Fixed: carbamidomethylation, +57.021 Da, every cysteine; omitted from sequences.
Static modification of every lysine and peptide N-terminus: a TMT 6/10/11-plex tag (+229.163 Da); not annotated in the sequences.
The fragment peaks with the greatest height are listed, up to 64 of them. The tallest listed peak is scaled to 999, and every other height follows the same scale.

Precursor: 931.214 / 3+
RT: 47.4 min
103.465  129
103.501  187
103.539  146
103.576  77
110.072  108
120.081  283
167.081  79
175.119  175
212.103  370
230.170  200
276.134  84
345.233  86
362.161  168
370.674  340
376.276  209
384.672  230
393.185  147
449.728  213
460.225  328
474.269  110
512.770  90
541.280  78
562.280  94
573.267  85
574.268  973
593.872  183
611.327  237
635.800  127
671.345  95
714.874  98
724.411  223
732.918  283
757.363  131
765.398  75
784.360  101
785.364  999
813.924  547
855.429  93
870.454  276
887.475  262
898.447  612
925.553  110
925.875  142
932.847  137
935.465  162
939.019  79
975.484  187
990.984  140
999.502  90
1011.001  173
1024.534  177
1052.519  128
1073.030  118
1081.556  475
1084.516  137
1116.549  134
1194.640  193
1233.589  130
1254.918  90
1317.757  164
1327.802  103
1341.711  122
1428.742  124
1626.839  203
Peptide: KQEAAILDYDRDIAEIIK (weak)
Fragment assignments: 732.92: y10^2; 724.41: y10-NH3^2; 376.28: y1; 230.17: intact tag; 593.87: y8^2; 1327.80: b8; 939.02: b12^2

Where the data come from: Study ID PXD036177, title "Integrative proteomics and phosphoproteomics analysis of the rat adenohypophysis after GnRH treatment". This sample is of Rattus norvegicus origin. Conditions of this sample: material: adenohypophysis; multiplexed conditions: negative control and GnRH (gonadorelin) treated. Peptides were generated by digestion with trypsin. Instrument used: Q Exactive HF. Fragmentation used: HCD.